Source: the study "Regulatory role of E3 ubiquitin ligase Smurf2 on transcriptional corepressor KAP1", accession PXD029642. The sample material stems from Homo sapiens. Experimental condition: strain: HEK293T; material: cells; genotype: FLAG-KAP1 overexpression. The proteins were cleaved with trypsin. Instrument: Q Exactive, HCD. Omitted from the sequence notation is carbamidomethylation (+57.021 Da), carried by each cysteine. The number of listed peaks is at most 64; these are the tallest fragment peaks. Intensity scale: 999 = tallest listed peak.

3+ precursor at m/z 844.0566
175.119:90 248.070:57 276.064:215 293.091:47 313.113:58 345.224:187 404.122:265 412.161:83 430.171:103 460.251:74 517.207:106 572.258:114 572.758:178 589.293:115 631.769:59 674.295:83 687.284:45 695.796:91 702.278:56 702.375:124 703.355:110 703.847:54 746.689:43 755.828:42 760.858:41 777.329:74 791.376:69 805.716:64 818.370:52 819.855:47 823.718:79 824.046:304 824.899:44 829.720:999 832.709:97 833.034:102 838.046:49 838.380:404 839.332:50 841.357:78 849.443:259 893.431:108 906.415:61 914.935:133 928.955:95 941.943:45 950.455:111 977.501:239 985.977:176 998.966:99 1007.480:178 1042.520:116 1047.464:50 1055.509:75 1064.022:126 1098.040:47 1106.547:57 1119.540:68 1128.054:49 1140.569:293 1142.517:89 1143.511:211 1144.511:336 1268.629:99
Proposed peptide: DCQLNAHK[Carbamyl]DHQYQFLEDAVR [favoured]
Measured neutral mass: 2529.148 Da
Fragment annotation: 175.119 y1, 248.070 a2, 276.064 b2, 345.224 y3, 404.122 b3, 460.251 y4, 517.207 b4, 572.258 y5-NH3, 589.293 y5, 631.769 b10^2, 674.295 a6, 687.284 b11-NH3^2, 695.796 b11^2, 702.278 b6, 702.375 y6, 760.858 y12^2, 777.329 b12^2, 805.716 y19^3, 838.046 parent-H2O^3, 838.380 parent-NH3^3, 841.357 b13^2, 849.443 y7, 906.415 y14-NH3^2, 914.935 y14^2, 941.943 y15-NH3^2, 950.455 y15^2, 977.501 y8, 998.966 y16-NH3^2, 1007.480 y16^2, 1055.509 y17-NH3^2, 1064.022 y17^2, 1119.540 y18-NH3^2, 1128.054 y18^2, 1140.569 y9, 1268.629 y10